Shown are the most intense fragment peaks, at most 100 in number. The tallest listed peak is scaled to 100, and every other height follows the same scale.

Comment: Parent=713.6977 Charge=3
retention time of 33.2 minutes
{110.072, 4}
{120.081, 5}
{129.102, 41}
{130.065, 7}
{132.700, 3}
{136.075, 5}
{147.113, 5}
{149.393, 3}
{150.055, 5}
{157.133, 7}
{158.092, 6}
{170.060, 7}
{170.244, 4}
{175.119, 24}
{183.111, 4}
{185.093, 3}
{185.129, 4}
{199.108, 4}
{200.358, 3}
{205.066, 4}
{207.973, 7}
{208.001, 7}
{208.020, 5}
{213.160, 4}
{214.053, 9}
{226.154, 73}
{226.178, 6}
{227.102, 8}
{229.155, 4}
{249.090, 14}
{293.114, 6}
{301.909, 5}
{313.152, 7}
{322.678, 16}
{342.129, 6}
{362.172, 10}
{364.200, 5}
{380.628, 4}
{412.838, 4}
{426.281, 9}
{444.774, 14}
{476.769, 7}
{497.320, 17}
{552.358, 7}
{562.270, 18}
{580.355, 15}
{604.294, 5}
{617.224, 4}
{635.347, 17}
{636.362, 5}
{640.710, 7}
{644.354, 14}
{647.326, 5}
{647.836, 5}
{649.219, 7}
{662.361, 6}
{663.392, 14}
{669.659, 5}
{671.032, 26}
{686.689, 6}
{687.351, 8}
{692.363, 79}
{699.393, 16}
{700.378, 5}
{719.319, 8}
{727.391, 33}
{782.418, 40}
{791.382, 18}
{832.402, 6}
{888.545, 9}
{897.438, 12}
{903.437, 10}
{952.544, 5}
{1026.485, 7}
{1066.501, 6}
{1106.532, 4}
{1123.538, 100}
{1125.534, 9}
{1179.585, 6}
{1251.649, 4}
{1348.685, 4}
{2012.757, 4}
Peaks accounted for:
y1 +R 175.119
y5 635.347
y6 +F 782.418
y7 +D 897.438
y8 +E 1026.485
y9 +P 1123.538
y9(2+) 562.270
y10 +K 1251.649
y11 +P 1348.685
b4 426.281
b5 +A 497.320
b6 +M(ox) 644.354
b6(2+) 322.678
b7 +M(ox) 791.382
y1-NH3 158.092
y9-NH3 1106.532
b6-CH4SO 580.355
b7-CH4SO 727.391
prec-CH4SO(3+) 692.363
internal PED 342.129
internal PYT 362.172
Imm-F 120.081
Imm-Y 136.075
Rank 1: RGVLAM(ox)M(ox)PKPEDFPYTVR
Reliability: high, 99%
Modifications: oxidation on M6 and oxidation on M7; Molecular formula: C95H151N25O27S2; Theoretical neutral mass: 2138.0653 Da; Precursor error: +2.8 ppm; Share of listed intensity explained: 49%; Cleavages seen: 11 of 17; Residues whose order the peaks leave open: R1-L4, P14-V17

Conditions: Digestion of the proteins employed trypsin. Fragmentation by HCD; spectra measured on Q Exactive.